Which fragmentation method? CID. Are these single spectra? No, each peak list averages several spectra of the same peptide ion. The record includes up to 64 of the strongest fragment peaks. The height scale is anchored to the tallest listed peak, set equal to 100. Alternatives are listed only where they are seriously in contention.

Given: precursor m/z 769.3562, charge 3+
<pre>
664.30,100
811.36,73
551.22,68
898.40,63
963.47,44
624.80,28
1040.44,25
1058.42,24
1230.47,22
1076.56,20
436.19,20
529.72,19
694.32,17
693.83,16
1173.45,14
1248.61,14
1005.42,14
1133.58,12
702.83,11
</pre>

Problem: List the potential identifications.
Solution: IIAPHTDTNLGDC(+57.02)SFLDTC(+57.02)R (confidence 99%)

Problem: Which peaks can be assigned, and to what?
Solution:
* 436.19 = y_3
* 551.22 = y_4
* 664.30 = y_5
* 811.36 = y_6
* 898.40 = y_7
* 1058.42 = y_8
* 529.72 = y_8 2+
* 1173.45 = y_9
* 1230.47 = y_10
* 1040.44 = y_18 2+
* 963.47 = b_9
* 1076.56 = b_10
* 1133.58 = b_11
* 1248.61 = b_12
* 624.80 = b_12 2+

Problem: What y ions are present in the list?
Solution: y3, y4, y5, y6, y7, y8, y9, y10 and y18.

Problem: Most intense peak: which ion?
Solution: At m/z 664.30 the ion is y_5, which denotes the last 5 residues (LDTCR), charge 1+.

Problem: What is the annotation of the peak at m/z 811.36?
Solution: The peak at m/z 811.36 is the ion y_6, which here means the last 6 residues (FLDTCR), charge 1+.

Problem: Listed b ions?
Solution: b9, b10, b11 and b12.